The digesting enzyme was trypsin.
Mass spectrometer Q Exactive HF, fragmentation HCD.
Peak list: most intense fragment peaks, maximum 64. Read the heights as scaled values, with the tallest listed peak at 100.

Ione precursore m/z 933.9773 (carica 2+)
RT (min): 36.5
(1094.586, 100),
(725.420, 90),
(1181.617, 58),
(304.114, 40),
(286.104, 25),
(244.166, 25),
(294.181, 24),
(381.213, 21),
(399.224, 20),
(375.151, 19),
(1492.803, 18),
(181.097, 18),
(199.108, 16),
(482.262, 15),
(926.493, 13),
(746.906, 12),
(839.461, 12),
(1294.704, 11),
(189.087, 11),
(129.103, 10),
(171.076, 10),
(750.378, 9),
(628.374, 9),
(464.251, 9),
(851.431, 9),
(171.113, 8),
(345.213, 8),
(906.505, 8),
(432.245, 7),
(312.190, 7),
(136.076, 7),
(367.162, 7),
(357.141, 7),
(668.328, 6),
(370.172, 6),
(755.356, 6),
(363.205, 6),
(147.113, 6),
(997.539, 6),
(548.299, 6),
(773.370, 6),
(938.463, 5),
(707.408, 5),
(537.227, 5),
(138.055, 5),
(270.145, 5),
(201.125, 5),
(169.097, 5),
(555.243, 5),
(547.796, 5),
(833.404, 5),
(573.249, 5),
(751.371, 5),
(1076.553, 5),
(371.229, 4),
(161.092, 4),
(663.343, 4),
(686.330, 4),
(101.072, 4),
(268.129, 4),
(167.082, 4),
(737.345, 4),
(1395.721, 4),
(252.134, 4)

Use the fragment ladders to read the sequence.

The precursor ion (m/z 933.9773, charge 2+) has a neutral mass of 1865.940 Da.

Stepping through the y ions from the C-terminus, beginning from water plus a proton (19.018):
y1 147.113: +128.095 = K
y2 244.166: +97.053 = P
y3 345.213: +101.047 = T
y4 432.245: +87.032 = S
y6 628.374: +196.129 = a mass that would fit P + V
y7 725.420: +97.046 = P
y8 839.461: +114.041 = N
y9 926.493: +87.032 = S
y10 997.539: +71.046 = A
y11 1094.586: +97.047 = P
y12 1181.617: +87.031 = S
y13 1294.704: +113.087 = L/I
y15 1492.803: +198.099 = a mass that would fit P + T
The whole peptide (MH+) lies 374.14 above the last y ion, matching an unresolved gap

b ladder, starting at 1.007 for a proton, read from the N-terminus:
b2 189.087: +188.080 = a mass that would fit G + M, or S + T
b3 304.114: +115.027 = D
b4 375.151: +71.037 = A
b6 573.249: +198.098 = a mass that would fit P + T
b7 686.330: +113.081 = L/I
b8 773.370: +87.040 = S

That gives [188.080 Da]DA[198.098 Da]LSPASNP[196.129 Da]STPK; these steps do not settle the rest. Each L may be isoleucine.

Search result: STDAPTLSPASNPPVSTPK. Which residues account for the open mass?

188.080 Da is ST, whose residues add up to 188.080.
198.098 Da is PT, whose residues add up to 198.100.
196.129 Da is PV, whose residues add up to 196.121.
The peptide's calculated mass is 1865.937 Da.

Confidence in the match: 99%
Explained peaks:
147.113 y1
244.166 y2
345.213 y3
432.245 y4
628.374 y6
725.420 y7
839.461 y8
926.493 y9
997.539 y10
1094.586 y11
547.796 y11^2
1181.617 y12
1294.704 y13
1492.803 y15
746.906 y15^2
189.087 b2
304.114 b3
375.151 b4
573.249 b6
686.330 b7
773.370 b8
129.103 y1-H2O
707.408 y7-H2O
171.076 b2-H2O
286.104 b3-H2O
357.141 b4-H2O
555.243 b6-H2O
668.328 b7-H2O
755.356 b8-H2O
161.092 a2
169.097 internal AP
171.113 internal PT-CO
181.097 internal PT-H2O
199.108 internal PT
201.125 internal LS
252.134 internal APT-H2O
270.145 internal APT
294.181 internal PPV
312.190 internal PTL
370.172 internal PASN
381.213 internal PPVS
399.224 internal PTLS
482.262 internal PPVST
548.299 y11^2 iso1